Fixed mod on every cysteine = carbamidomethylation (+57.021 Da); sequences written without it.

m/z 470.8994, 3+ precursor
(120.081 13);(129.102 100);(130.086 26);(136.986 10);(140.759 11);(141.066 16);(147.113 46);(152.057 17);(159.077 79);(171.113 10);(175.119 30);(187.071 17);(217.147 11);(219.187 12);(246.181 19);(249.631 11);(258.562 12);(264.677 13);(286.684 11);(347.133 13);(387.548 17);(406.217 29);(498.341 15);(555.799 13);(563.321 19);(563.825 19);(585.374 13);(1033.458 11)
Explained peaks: none made
Best candidate: unknown

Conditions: The sample is from Homo sapiens. Data were collected on Q Exactive HF.